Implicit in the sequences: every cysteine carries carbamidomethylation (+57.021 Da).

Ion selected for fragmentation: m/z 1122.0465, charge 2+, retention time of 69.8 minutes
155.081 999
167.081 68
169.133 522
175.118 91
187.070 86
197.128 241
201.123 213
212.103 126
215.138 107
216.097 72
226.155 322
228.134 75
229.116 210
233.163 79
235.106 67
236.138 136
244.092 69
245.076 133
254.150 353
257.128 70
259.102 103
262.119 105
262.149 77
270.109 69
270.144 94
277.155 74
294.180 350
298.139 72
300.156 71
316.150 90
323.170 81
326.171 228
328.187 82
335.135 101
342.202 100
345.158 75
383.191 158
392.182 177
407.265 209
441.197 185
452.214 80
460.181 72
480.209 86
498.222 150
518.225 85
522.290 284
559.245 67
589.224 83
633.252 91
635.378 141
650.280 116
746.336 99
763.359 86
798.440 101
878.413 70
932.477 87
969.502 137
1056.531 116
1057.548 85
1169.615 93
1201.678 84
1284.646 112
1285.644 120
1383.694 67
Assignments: 294.180 y2, 407.265 y3, 522.290 y4, 635.378 y5, 798.440 y6, 969.502 y8, 1056.531 y9, 1169.615 y10, 1284.646 y11, 155.081 b2, 254.150 b3, 383.191 b4, 498.222 b5, 277.155 y2-NH3, 236.138 b3-H2O, 480.209 b5-H2O, 226.155 a3, 169.133 int. PV-CO, 197.128 int. PV, 201.123 int. TV, 216.097 int. NT, 229.116 int. VE, 245.076 int. ED, 259.102 int. SGN, 262.119 int. FN, 298.139 int. TVD-H2O, 316.150 int. TVD, 326.171 int. PVE, 328.187 int. VDL, 335.135 int. GNY, 342.202 int. LDL, 392.182 int. YLD, 441.197 int. PVED, 1285.644 y11 isotope
Proposed sequence: GPVEDFNTVDLSGNYLDLFK
Confidence in the match: 0.99
Next best: none in contention
Modifications: none; Elemental formula: C102H151N23O34; Calculated monoisotopic mass: 2242.0794 Da; Error: -0.4 ppm; Matched intensity: 73%; Bonds covered: 13 of 19; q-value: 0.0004; Observed mass: 2242.078 Da

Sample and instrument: The protease used was trypsin. Fragmentation mode: HCD.